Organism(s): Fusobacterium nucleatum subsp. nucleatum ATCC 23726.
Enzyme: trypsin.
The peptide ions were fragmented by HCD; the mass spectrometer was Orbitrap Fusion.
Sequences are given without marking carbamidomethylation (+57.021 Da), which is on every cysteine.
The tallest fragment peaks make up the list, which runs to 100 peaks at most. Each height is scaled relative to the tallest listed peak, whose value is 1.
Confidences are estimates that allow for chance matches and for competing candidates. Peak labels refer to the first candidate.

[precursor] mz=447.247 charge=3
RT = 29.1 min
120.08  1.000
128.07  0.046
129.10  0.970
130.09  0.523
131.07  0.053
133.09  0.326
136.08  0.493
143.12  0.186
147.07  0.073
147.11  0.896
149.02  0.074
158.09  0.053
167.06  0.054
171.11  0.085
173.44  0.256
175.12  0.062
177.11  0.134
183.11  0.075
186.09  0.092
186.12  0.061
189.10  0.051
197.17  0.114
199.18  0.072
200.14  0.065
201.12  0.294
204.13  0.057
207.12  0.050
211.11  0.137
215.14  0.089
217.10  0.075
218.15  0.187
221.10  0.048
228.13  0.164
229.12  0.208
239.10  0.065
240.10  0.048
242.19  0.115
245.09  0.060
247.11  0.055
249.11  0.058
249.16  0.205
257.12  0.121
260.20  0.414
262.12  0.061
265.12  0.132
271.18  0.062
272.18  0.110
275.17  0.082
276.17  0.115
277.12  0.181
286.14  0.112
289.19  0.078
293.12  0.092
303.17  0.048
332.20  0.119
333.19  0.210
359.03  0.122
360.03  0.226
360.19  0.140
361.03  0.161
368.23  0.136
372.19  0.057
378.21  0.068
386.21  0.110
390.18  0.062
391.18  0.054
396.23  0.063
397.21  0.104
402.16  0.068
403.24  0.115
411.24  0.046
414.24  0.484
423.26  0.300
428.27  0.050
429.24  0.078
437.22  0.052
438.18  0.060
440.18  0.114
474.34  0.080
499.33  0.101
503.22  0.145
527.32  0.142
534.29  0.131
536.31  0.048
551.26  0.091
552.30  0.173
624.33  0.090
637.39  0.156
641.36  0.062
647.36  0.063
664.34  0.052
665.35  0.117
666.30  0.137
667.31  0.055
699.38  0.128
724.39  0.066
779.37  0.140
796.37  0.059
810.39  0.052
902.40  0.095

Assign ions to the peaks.
120.08 = imm. F, 129.10 = y1-H2O, 130.09 = y1-NH3, 136.08 = imm. Y, 147.11 = y1, 242.19 = b2, 260.20 = y2, 286.14 = internal IGD, 386.21 = b7-NH3 2+, 397.21 = b4-NH3, 414.24 = b4, 423.26 = y3, 440.18 = internal FEY, 499.33 = a5, 527.32 = b5, 534.29 = y4-H2O, 552.30 = y4, 624.33 = b6-NH3, 641.36 = b6, 699.38 = y5

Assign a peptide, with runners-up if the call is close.
1. KIGDLNFEYIK, probability 0.99

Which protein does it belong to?
threonine ammonia-lyase (ilvA, D5RDB3), residues 235 to 245.